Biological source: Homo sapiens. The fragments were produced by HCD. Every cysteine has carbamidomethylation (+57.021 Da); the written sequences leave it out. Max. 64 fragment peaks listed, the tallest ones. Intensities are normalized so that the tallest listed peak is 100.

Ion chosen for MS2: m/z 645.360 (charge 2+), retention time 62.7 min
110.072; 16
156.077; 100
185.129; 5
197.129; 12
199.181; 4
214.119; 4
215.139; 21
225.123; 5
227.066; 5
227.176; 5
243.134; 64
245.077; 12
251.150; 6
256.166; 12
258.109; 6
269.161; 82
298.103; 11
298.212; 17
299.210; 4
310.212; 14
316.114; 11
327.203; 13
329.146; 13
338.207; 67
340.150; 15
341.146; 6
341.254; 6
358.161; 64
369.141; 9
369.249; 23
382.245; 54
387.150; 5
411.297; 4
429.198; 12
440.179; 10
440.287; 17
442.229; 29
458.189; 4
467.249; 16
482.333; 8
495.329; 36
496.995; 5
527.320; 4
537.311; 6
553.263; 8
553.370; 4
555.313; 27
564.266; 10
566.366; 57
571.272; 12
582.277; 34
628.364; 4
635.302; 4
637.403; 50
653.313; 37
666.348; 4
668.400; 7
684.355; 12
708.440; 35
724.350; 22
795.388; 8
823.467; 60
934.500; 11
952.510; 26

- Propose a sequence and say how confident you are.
  (pyro)-QILEDAAALIIH
Probability: 0.99

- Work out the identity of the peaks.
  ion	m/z
y1	156.077
y2	269.161
y3	382.245
y4	495.329
y5	566.366
y6	637.403
y7	708.440
y8	823.467
y9	952.510
b2	225.123
b3	338.207
b4	467.249
b5	582.277
b6	653.313
b7	724.350
b8	795.388
y2-H2O	251.150
y9-H2O	934.500
b5-H2O	564.266
b6-H2O	635.302
a2	197.129
a3	310.212
int(AL)	185.129
int(IL-CO)	199.181
int(AAA)	214.119
int(LE-CO)	215.139
int(ED-H2O)	227.066
int(IL)	227.176
int(LE)	243.134
int(ED)	245.077
int(AAL)	256.166
int(DAA)	258.109
int(EDA-H2O)	298.103
int(ALI)	298.212
int(EDA)	316.114
int(AAAL)	327.203
int(DAAA)	329.146
int(LED-H2O)	340.150
int(LED)	358.161
int(AALI)	369.249
int(EDAA)	387.150
int(ALII)	411.297
int(LEDA)	429.198
immonium H	110.072